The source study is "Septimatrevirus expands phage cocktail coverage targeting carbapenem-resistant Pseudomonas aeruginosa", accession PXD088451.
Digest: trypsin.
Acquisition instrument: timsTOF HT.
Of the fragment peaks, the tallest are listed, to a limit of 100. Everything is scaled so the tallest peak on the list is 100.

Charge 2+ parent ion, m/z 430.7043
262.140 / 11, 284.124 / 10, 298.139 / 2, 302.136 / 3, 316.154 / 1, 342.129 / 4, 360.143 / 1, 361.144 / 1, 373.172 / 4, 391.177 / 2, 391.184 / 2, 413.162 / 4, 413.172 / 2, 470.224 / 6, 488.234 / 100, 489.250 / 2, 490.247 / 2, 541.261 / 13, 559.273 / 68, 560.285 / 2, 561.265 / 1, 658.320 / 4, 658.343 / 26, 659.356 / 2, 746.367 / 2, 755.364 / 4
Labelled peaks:
  488.234 y4
  559.273 y5
  658.343 y6
  541.261 y5-H2O
  262.140 y2
  284.124 b3-H2O
  470.224 b5
  342.129 internal-PED
  373.172 b4
  302.136 b3
  391.184 y3
  298.139 internal-APE
Proposed peptide: DSVAPEDK, confident
PTMs: none
Error: +2.0 ppm
Matched intensity: 89%
Cleavages seen: 5 of 7
Termini: one end was not made by the enzyme
Residues whose order the peaks leave open: D1-S2, D7-K8